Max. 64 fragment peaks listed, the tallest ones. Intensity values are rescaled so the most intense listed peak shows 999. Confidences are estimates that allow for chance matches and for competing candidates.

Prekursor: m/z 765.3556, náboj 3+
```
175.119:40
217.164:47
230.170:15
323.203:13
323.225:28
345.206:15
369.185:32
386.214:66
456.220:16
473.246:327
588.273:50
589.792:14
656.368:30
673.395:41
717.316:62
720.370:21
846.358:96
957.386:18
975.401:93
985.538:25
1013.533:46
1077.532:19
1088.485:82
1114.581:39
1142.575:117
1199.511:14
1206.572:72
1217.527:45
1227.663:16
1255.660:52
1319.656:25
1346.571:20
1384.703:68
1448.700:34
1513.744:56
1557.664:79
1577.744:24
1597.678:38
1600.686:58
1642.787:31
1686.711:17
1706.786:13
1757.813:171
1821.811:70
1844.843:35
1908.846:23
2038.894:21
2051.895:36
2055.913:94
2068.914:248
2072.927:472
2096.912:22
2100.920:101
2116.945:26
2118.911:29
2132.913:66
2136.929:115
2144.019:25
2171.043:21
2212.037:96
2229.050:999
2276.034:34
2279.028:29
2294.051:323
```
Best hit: [TMTpro]-RM[Oxidation]EPNEELEEEDSPGGR
Est. probability: 99%
Modified residues: a TMTpro tag on the N-terminus and oxidation on M2; Formula: C86[13C]7H149N25[15N]2O38S; Theoretical neutral mass: 2293.0453 Da; Precursor error: -0.1 ppm; Share of listed intensity explained: 45%; Bonds covered: 12 of 16; From protein: UPF0696 protein C11orf68 homolog (Bles03, Q566Q8); Protein positions: 41-57; Organism: Rattus norvegicus; Order taken from the database: R1-M2, P4-N5, P14-G16
Interpreted peaks: 175.12 (y1+) | 369.19 (y4-NH3+) | 386.21 (y4+) | 456.22 (y5-NH3+) | 473.25 (y5+) | 588.27 (y6+) | 673.40 (b3-CH4SO+) | 717.32 (y7+) | 720.37 (b3-NH3+) | 846.36 (y8+) | 957.39 (y9-H2O+) | 975.40 (y9+) | 1013.53 (b6-CH4SO+) | 1077.53 (b6+) | 1088.49 (y10+) | 1142.58 (b7-CH4SO+) | 1199.51 (y11-H2O+) | 1206.57 (b7+) | 1217.53 (y11+) | 1255.66 (b8-CH4SO+) | 1319.66 (b8+) | 1346.57 (y12+) | 1384.70 (b9-CH4SO+) | 1448.70 (b9+) | 1513.74 (b10-CH4SO+) | 1557.66 (y14+) | 1577.74 (b10+) | 1642.79 (b11-CH4SO+) | 1686.71 (y15+) | 1706.79 (b11+) | 1757.81 (b12-CH4SO+) | 1821.81 (b12+) | 1844.84 (b13-CH4SO+) | 1908.85 (b13+) | 2294.05 (prec+)

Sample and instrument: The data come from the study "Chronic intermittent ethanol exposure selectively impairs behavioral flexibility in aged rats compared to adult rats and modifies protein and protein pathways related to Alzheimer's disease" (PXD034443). Derived from Rattus norvegicus. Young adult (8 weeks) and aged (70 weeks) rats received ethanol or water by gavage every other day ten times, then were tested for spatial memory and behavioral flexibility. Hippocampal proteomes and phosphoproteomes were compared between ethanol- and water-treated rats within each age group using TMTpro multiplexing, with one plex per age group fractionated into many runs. The peptides come from proteins digested with trypsin. Acquisition instrument: Q Exactive HF.